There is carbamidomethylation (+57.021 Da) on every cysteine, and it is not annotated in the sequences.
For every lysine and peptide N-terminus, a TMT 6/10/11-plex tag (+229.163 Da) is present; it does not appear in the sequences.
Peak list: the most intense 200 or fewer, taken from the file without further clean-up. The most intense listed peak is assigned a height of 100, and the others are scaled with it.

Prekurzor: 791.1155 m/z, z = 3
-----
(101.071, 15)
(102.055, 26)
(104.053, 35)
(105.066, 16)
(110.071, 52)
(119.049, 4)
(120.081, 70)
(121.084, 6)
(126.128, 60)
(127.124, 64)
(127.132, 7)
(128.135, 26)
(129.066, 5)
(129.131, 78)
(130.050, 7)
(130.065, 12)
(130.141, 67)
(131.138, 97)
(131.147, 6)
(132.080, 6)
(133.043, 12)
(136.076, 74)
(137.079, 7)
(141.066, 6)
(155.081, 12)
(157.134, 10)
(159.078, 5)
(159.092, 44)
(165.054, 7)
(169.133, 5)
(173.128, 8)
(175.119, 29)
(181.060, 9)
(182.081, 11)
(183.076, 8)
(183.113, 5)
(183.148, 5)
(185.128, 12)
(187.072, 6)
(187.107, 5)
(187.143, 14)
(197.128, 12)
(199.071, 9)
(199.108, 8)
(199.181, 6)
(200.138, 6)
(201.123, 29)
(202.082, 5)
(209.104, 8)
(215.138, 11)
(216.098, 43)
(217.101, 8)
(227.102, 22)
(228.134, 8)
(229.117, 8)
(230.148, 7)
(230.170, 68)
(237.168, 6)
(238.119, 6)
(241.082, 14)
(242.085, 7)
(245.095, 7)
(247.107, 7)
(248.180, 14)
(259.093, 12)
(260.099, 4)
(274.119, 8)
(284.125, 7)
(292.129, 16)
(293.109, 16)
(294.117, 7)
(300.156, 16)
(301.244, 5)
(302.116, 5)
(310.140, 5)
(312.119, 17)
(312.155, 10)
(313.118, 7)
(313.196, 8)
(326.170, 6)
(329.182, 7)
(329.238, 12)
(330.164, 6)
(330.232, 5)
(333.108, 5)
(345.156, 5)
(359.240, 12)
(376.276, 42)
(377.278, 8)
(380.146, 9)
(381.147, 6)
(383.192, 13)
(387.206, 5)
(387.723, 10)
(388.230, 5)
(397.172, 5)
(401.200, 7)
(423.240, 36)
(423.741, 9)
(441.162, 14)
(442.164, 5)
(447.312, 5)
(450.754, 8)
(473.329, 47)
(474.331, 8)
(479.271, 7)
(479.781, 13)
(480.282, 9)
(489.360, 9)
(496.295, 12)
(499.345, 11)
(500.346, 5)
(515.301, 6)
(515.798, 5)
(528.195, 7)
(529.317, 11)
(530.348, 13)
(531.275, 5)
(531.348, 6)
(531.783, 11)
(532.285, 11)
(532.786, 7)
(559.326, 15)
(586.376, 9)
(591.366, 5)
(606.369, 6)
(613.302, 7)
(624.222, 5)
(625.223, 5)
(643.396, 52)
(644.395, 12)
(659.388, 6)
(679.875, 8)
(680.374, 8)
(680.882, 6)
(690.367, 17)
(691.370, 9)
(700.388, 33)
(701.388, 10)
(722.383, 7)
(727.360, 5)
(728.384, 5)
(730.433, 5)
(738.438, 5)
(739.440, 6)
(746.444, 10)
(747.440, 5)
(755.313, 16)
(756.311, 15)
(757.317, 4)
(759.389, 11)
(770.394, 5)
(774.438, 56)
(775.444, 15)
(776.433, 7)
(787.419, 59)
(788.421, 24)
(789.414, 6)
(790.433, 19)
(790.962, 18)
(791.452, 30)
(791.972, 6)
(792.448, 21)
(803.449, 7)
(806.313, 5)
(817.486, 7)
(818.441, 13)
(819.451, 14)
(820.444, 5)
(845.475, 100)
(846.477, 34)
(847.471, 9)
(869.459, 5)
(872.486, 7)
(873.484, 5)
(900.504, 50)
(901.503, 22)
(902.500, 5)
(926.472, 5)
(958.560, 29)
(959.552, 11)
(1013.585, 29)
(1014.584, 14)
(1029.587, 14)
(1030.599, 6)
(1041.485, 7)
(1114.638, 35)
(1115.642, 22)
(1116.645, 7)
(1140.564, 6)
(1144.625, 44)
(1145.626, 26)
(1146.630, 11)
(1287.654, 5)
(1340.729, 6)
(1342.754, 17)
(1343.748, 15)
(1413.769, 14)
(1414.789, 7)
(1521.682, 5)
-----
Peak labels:
- M immonium, 104.053
- H immonium, 110.071
- F immonium, 120.081
- F immonium iso1, 121.084
- reporter ion, 126.128
- reporter ion, 127.124
- reporter ion, 127.132
- reporter ion, 128.135
- reporter ion, 129.131
- reporter ion, 130.141
- reporter ion, 131.138
- reporter ion, 131.147
- int(AI-CO), 157.134
- int(AD-CO), 159.078
- int(LS-CO), 173.128
- y1, 175.119
- int(LS-H2O), 183.113
- int(AI), 185.128
- int(AD), 187.072
- int(IT-CO), 187.143
- int(IT-H2O), 197.128
- int(LS), 201.123
- int(HA), 209.104
- int(IT), 215.138
- int(DI), 229.117
- cleaved tag, 230.170
- int(SGF-H2O), 274.119
- int(SGF), 292.129
- int(IAD), 300.156
- a1, 301.244
- int(DIT-H2O), 312.155
- b1, 329.238
- int(DIT), 330.164
- y3, 359.240
- int(MAIA), 387.206
- int(ADIT), 401.200
- y8^2, 450.754
- y4-NH3, 479.271
- y4, 496.295
- b3, 499.345
- b3 iso1, 500.346
- b4, 586.376
- b5, 643.396
- b5 iso1, 644.395
- y6, 700.388
- y6 iso1, 701.388
- a6, 746.444
- y7-NH3, 770.394
- b6, 774.438
- b6 iso1, 775.444
- y7, 787.419
- y7 iso1, 788.421
- b7, 845.475
- b7 iso1, 846.477
- y8, 900.504
- y8 iso1, 901.503
- y8 iso2, 902.500
- b8, 958.560
- y9, 1013.585
- y9 iso1, 1014.584
- b9, 1029.587
- b9 iso1, 1030.599
- y10, 1114.638
- y10 iso1, 1115.642
- y10 iso2, 1116.645
- b10, 1144.625
- b10 iso1, 1145.626
- b10 iso2, 1146.630
- y12, 1342.754
- y12 iso1, 1343.748
- y13, 1413.769
Best hit: VGLSGMAIADITLLSGFHALR, confident, 99%
Mods: only the fixed ones; Elemental formula: C104[13C]4H180N27[15N]O29S; Calculated mass: 2370.3296 Da; Mass error: -2.1 ppm; Cleavages seen: 17 of 20; Observed mass: 2370.325 Da; Order not fixed by the main ion series: G2-L3, G16-F17, A19-L20

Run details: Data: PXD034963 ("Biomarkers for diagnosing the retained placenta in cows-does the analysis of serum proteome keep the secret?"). Material from Bos taurus was analysed. Recorded for this sample: material: serum; time: 12-24 h after calving; mixed groups: retained placenta and physiologic puerperium samples plus pooled internal standard. Protein cleavage by trypsin. Spectrometer: Q Exactive.